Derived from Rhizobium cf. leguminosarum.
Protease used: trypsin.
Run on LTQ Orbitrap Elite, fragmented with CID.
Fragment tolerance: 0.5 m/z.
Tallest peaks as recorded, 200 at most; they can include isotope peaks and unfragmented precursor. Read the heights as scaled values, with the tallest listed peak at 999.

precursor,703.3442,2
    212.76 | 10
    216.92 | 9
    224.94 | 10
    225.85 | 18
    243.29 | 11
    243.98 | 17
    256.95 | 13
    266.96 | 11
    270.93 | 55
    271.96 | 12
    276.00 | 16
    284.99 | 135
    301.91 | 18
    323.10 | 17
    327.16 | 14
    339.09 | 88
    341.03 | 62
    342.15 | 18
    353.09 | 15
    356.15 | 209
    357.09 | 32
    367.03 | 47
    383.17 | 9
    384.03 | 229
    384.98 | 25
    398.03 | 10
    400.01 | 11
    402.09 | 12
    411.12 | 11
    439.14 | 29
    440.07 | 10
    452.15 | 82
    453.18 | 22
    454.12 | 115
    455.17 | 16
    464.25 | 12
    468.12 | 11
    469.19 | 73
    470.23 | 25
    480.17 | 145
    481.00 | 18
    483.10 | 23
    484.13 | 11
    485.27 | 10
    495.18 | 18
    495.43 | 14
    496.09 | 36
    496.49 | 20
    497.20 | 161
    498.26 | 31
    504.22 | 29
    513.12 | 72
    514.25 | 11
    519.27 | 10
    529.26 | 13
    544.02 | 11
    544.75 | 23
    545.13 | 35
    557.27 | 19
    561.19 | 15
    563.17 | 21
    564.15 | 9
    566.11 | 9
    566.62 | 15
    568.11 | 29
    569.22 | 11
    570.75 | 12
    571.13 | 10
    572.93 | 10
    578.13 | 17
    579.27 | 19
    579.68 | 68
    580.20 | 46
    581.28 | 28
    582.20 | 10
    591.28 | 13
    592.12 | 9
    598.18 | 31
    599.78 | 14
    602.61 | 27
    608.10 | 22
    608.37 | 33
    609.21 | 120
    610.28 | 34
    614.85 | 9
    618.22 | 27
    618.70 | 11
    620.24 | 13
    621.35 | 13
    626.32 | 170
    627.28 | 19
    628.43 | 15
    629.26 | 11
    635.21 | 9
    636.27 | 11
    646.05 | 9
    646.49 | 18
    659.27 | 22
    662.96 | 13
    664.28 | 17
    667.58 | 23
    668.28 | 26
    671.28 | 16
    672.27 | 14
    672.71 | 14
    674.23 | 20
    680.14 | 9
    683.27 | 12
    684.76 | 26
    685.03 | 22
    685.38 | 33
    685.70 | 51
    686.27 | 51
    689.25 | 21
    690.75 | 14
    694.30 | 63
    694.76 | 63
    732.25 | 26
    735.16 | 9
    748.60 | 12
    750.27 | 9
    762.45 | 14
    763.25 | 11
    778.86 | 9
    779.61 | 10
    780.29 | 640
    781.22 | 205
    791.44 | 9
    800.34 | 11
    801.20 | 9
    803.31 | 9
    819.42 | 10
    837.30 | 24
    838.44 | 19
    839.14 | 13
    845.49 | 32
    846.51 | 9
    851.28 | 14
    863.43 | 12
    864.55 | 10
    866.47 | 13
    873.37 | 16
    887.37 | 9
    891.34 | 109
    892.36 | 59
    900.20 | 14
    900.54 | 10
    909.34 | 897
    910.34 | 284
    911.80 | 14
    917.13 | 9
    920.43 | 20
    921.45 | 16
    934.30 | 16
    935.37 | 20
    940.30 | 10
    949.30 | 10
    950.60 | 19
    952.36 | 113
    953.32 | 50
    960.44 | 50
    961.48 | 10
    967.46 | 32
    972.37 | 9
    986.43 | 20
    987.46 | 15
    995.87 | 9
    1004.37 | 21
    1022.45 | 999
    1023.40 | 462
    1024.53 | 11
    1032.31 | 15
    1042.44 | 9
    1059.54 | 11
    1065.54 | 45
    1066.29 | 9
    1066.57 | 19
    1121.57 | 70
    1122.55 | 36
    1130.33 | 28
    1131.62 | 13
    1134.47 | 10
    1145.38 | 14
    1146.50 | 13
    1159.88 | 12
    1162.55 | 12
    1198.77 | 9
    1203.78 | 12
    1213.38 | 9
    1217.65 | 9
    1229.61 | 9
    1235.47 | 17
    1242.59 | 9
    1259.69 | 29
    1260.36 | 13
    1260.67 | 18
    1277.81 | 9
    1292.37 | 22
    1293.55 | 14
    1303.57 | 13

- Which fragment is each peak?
    284.99 b3
  356.15 a4
  384.03 b4
  384.98 b4 M+1
  439.14 y3
  440.07 y3 M+1
  469.19 a5
  480.17 b5-NH3
  481.00 b5-NH3 M+1
  497.20 b5
  498.26 b5 M+1
  568.11 y4
  569.22 y4 M+1
  608.37 b6-H2O
  609.21 b6-NH3 or y10-H2O 2+
  618.22 y10 2+
  626.32 b6
  627.28 b6 M+1
  694.30 prec-H2O 2+
  780.29 y6
  781.22 y6 M+1
  891.34 y7-H2O
  909.34 y7
  910.34 y7 M+1
  967.46 b9
  1004.37 y8-H2O
  1022.45 y8
  1023.40 y8 M+1
  1121.57 y9
  1122.55 y9 M+1

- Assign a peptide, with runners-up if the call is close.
  IGNVIEPDEYEK (prob. 99%)

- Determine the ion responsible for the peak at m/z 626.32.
  Peak at m/z 626.32, assigned b6: the first 6 residues (IGNVIE), charge 1+.

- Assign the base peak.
  The peak at m/z 1022.45 is the ion y8, which here means the last 8 residues (IEPDEYEK), charge 1+.

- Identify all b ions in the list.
  b3, b4, b5, b6 and b9.

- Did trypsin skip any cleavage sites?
  None were missed.